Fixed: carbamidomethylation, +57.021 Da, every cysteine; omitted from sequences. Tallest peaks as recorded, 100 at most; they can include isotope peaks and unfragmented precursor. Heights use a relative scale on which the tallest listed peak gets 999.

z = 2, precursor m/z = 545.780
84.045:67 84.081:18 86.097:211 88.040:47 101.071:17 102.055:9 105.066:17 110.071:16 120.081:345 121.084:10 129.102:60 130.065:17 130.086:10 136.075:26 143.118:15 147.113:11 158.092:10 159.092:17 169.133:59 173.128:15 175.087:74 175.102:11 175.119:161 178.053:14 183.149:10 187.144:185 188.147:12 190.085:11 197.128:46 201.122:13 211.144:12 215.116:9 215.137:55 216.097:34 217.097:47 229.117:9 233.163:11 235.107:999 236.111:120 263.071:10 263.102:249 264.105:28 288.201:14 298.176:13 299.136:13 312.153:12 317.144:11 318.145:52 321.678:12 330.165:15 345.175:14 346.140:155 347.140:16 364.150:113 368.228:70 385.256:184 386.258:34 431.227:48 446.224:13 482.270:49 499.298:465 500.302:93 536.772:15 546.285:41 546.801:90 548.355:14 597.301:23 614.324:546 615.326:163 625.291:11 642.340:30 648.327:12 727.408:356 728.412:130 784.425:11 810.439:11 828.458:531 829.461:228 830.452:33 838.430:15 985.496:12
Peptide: DFTLDNPIR - confident, 99%
PTMs: none
Elemental formula: C48H75N13O16
Theoretical neutral mass: 1089.5455 Da
Intensity explained: 85%
Cleavages seen: 7 of 8
Neutral mass: 1089.545 Da
Peak labels: 175.119 y1 +R | 288.201 y2 +I | 385.256 y3 +P | 499.298 y4 +N | 614.324 y5 +D | 727.408 y6 +L | 828.458 y7 +T | 263.102 b2 +DF | 364.150 b3 +T | 158.092 y1-NH3 | 368.228 y3-NH3 | 482.270 y4-NH3 | 597.301 y5-NH3 | 810.439 y7-H2O | 346.140 b3-H2O | 88.040 a1 | 235.107 a2 | 536.772 parent-H2O++ | 183.149 int PI-CO | 187.144 int TL-CO | 197.128 int TL-H2O | 201.122 int LD-CO | 211.144 int PI | 215.137 int TL | 229.117 int LD | 312.153 int TLD-H2O | 330.165 int TLD | 86.097 imm(L/I) | 120.081 imm(F) | 121.084 imm(F) isotope | 188.147 int TL-CO isotope | 236.111 a2 isotope | 264.105 b2 isotope | 347.140 b3-H2O isotope | 386.258 y3 isotope | 500.302 y4 isotope | 615.326 y5 isotope | 728.412 y6 isotope | 829.461 y7 isotope

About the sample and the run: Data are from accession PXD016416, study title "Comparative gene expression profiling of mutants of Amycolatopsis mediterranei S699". The sample was prepared from Amycolatopsis mediterranei S699. Sample conditions: material: cells. Digestion was done with trypsin. Spectra from Q Exactive.